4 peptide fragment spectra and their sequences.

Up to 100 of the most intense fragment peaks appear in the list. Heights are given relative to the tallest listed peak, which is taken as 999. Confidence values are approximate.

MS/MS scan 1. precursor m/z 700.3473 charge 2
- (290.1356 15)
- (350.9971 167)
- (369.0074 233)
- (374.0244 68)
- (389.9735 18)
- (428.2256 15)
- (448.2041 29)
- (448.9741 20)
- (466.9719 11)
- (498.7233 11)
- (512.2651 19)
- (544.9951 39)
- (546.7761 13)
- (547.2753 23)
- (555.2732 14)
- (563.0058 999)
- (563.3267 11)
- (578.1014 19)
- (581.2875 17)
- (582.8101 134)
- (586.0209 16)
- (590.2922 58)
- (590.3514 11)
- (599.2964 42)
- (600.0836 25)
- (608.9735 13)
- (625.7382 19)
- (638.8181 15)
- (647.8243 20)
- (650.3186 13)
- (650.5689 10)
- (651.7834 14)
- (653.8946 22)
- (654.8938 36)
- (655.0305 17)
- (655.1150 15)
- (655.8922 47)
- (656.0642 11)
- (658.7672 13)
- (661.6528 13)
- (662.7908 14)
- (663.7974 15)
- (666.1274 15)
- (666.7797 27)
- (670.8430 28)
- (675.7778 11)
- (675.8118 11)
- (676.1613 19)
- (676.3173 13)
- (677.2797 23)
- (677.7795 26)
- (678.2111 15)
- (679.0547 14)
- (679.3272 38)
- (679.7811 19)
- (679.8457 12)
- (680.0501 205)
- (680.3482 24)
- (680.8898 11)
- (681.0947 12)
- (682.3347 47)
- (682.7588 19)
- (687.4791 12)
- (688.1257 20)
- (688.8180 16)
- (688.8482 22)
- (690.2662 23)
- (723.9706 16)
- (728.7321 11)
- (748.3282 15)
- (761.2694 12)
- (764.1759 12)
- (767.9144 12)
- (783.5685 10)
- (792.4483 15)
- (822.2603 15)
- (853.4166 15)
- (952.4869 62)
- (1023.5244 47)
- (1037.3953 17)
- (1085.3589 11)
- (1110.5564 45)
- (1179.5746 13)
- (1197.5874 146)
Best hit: AAERPGEAAVASSPS (very strong)
PTMs: none
Calculated monoisotopic mass: 1398.6739 Da
Share of listed intensity explained: 17%
Residues the ladder does not order: A1-R4, P5-A9
Identified fragments: b13 = 1197.5874, b10 = 952.4869, b13-H2O²⁺ = 590.2922, b11 = 1023.5244, b12 = 1110.5564, b13²⁺ = 599.2964, y5 = 448.2041, y6 = 547.2753, b14²⁺ = 647.8243, b11²⁺ = 512.2651, b9 = 853.4166, y3 = 290.1356, b4 = 428.2256, b14-H2O²⁺ = 638.8181, b12-H2O²⁺ = 546.7761, b13-H2O = 1179.5746

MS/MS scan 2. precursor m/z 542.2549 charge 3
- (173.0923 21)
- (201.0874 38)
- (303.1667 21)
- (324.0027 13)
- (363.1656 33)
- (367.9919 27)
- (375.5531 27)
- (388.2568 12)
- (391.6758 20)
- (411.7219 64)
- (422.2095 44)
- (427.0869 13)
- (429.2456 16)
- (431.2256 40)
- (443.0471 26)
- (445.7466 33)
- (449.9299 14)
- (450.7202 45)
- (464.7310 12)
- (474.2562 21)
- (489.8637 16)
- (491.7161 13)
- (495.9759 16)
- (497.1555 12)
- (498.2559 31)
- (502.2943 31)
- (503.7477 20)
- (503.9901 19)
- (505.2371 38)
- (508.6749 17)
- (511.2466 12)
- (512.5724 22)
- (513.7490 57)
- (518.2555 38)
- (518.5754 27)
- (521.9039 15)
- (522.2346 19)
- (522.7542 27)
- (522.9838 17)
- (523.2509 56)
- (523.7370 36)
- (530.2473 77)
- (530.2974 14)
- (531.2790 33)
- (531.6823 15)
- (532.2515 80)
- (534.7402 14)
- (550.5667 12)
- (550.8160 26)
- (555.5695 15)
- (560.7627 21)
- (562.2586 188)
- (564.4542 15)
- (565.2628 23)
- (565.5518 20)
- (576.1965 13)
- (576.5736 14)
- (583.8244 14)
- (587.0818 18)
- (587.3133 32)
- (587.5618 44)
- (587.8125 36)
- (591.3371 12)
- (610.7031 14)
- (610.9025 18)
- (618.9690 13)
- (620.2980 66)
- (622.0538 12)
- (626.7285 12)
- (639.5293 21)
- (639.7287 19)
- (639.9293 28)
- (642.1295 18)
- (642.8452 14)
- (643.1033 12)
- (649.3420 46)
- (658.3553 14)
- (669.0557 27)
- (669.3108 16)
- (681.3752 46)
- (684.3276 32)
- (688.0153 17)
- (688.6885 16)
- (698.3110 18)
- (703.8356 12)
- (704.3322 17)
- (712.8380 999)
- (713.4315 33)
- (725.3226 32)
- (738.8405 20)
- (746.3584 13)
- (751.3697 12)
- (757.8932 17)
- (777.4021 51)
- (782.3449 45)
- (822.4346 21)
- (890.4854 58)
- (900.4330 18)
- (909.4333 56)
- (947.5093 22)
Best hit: AEGQRPGFGYGGRASD (very strong)
PTMs: none
Calculated monoisotopic mass: 1623.7390 Da
Share of listed intensity explained: 51%
Residues the ladder does not order: R5-F8, G12-S15
Identified fragments: y14²⁺ = 712.8380, y6 = 562.2586, b10²⁺ = 532.2515, y12²⁺ = 620.2980, b10-H2O²⁺ = 523.2509, b9²⁺ = 450.7202, y8 = 782.3449, b8²⁺ = 422.2095, y5 = 505.2371, b2 = 201.0874, b10-NH3²⁺ = 523.7370, y7²⁺ = 363.1656, y13²⁺ = 684.3276, y7 = 725.3226, y15³⁺ = 518.5754, b11²⁺ = 560.7627, a2 = 173.0923, y8²⁺ = 391.6758, int PGFGY = 522.2346, b9 = 900.4330, y14-H2O²⁺ iso1 = 704.3322, b15²⁺ = 746.3584, y14-H2O²⁺ = 703.8356

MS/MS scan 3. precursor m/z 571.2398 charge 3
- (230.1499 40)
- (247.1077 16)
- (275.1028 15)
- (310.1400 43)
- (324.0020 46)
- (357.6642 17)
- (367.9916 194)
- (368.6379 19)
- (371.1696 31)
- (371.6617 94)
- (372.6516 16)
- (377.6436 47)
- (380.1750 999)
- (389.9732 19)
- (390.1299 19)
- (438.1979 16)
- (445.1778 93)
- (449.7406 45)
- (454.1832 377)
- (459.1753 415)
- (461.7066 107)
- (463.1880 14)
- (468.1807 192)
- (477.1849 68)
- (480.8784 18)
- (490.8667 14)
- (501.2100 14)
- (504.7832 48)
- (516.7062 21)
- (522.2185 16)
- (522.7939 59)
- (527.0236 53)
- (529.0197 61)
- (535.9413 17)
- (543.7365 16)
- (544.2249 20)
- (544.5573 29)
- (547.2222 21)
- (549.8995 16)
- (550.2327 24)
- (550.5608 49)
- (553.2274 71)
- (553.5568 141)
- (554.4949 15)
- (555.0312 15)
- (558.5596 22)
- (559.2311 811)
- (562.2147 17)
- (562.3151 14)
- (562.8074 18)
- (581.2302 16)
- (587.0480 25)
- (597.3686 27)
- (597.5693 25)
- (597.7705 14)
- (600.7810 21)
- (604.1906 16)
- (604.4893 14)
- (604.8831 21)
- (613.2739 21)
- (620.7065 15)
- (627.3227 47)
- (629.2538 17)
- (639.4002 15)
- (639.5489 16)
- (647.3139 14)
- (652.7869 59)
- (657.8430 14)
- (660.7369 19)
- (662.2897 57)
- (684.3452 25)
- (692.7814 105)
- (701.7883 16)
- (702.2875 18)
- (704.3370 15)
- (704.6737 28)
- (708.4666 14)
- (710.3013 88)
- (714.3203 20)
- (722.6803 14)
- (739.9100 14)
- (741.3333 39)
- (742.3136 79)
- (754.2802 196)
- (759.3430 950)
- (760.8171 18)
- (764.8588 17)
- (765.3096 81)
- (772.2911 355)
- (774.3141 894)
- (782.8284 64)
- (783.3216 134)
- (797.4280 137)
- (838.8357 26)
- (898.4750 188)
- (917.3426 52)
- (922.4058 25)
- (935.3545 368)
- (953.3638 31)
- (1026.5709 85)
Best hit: EYDGHSTYPSHQYQ (very strong)
PTMs: none
Calculated monoisotopic mass: 1710.6910 Da
Share of listed intensity explained: 54%
Residues the ladder does not order: E1-Y2, G4-T7, S10-H11
Identified fragments: y6²⁺ = 380.1750, y6 = 759.3430, b13-H2O²⁺ = 774.3141, b8-H2O = 935.3545, b7-H2O = 772.2911, b8-H2O²⁺ = 468.1807, b13²⁺ = 783.3216, y7²⁺ = 461.7066, b12-H2O²⁺ = 692.7814, y6-NH3²⁺ = 371.6617, y12²⁺ = 710.3013, y6-NH3 = 742.3136, b8²⁺ = 477.1849, y13-H2O²⁺ = 782.8284, y11²⁺ = 652.7869, y5 = 662.2897, y2 = 310.1400, y6-H2O = 741.3333, b8 = 953.3638, y6-H2O²⁺ = 371.1696, y7 = 922.4058, int PSHQY = 613.2739, b9-H2O²⁺ = 516.7062, b3-H2O = 390.1299, b12²⁺ iso1 = 702.2875, y3 = 438.1979, b12²⁺ = 701.7883, b2-H2O = 275.1028

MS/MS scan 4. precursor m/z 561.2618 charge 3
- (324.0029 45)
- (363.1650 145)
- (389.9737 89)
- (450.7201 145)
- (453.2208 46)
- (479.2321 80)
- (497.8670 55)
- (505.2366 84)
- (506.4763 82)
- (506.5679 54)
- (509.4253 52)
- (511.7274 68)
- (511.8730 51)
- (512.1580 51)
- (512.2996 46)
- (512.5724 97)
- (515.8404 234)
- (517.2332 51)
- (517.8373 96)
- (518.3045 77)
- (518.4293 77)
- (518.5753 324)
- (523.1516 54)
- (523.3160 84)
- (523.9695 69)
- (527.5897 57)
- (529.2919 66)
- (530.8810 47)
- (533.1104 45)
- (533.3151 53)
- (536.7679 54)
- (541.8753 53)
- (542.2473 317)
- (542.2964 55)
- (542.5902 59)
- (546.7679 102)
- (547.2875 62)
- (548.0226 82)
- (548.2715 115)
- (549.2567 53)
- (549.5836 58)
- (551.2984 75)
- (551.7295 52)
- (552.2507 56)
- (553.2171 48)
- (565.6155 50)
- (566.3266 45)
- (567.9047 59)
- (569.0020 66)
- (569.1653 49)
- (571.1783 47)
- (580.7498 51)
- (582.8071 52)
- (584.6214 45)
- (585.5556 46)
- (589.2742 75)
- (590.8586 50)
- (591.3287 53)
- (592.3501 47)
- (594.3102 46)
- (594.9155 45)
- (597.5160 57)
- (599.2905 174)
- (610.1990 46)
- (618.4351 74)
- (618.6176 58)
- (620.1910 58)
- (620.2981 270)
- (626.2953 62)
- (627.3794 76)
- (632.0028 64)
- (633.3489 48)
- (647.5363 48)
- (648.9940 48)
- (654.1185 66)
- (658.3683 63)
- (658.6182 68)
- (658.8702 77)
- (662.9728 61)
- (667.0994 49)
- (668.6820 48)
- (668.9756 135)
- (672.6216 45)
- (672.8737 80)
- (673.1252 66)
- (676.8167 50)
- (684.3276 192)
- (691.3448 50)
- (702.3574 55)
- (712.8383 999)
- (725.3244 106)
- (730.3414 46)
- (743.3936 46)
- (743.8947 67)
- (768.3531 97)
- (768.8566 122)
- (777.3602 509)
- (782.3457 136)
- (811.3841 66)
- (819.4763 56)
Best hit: GAEGQRPGFGYGGRASD (very strong)
PTMs: none
Calculated monoisotopic mass: 1680.7604 Da
Share of listed intensity explained: 42%
Residues the ladder does not order: G1-A2, P7-F9, Y11-G12, G13-D17
Identified fragments: y14²⁺ = 712.8383, y15²⁺ = 777.3602, y15³⁺ = 518.5753, y11²⁺ = 542.2473, y12²⁺ = 620.2981, y13²⁺ = 684.3276, b6 = 599.2905, y7²⁺ = 363.1650, b9²⁺ = 450.7201, y8 = 782.3457, y15-H2O²⁺ iso1 = 768.8566, y7 = 725.3244, y15-H2O²⁺ = 768.3531, y5 = 505.2366, b10²⁺ = 479.2321, b12²⁺ = 589.2742, b11-NH3²⁺ = 552.2507

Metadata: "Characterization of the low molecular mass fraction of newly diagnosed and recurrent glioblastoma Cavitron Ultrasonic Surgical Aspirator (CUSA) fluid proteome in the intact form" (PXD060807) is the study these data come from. Organism of origin: Homo sapiens. Enzyme: none (no digestion step). Spectrometer: LTQ Orbitrap Elite.